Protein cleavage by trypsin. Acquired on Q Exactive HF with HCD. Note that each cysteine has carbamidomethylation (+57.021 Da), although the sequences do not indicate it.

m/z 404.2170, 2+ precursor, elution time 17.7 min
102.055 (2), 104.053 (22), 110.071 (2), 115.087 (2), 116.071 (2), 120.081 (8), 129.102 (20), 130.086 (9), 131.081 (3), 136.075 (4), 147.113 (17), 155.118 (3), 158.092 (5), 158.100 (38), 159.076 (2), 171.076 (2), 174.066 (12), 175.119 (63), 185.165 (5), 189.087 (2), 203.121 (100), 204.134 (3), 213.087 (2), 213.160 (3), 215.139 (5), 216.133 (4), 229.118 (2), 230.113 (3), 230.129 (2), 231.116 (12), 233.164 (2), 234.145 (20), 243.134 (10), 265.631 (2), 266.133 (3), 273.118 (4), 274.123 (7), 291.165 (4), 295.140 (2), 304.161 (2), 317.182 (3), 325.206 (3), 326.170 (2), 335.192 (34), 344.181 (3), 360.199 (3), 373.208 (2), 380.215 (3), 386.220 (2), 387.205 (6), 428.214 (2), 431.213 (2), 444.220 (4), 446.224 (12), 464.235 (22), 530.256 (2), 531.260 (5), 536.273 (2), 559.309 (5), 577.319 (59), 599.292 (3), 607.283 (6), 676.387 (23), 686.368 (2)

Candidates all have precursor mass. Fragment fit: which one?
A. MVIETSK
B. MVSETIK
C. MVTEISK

Answer: A
b and y ions with a match: 7 for A, 4 for B and 5 for C.

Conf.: 99%
Fragment assignments:
102.055: immonium E
104.053: immonium M
129.102: y(1)-H2O
130.086: y(1)-NH3
147.113: y(1)
171.076: int. TS-H2O
185.165: int. VI-CO
189.087: int. TS
203.121: a(2)
213.160: int. VI
215.139: int. IE-CO
216.133: y(2)-H2O
231.116: b(2)
234.145: y(2)
243.134: int. IE
317.182: y(3)-H2O
326.170: int. IET-H2O
335.192: y(3)
344.181: int. IET
431.213: int. IETS
446.224: y(4)-H2O
464.235: y(4)
559.309: y(5)-H2O
577.319: y(5)
676.387: y(6)